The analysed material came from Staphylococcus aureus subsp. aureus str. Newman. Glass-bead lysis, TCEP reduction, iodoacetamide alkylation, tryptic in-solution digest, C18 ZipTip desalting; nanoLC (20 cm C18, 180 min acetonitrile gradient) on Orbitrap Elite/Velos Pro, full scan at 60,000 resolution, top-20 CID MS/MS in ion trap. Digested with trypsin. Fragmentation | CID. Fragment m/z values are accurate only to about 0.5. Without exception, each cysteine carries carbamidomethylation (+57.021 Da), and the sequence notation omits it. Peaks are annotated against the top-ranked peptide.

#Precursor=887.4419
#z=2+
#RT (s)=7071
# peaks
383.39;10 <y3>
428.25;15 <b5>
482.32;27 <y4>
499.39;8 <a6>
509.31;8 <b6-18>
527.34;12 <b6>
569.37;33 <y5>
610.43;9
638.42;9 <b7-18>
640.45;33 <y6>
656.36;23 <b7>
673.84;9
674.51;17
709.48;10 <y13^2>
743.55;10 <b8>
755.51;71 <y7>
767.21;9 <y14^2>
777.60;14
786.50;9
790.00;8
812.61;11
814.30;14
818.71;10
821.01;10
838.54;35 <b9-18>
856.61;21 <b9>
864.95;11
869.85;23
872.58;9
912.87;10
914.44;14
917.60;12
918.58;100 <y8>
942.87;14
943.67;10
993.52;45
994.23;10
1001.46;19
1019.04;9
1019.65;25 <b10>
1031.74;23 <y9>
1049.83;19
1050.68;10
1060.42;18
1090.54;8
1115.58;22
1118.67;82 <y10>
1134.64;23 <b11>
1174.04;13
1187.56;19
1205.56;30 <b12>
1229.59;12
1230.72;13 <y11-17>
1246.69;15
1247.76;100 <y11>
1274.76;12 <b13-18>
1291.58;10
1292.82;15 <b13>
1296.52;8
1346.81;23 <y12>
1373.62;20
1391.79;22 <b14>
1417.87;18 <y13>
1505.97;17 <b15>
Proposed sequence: ALGDAVESIYDASVNK(+8.01)N (confidence 0.99)
Mods: a heavy SILAC label on K16 | Chemical formula: C69[13C]6H120N18[15N]2O29 | Monoisotopic mass: 1772.8672 Da | Mass error: +1.1 ppm | Share of listed intensity explained: 64% | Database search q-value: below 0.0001 | Protein: Fructose-bisphosphate aldolase class 1 (fda, A6QK93) | Position in protein: 280-296 | Species: Staphylococcus aureus | Neutral mass: 1772.869 Da | Residues the ladder does not order: A1-G3, K16-N17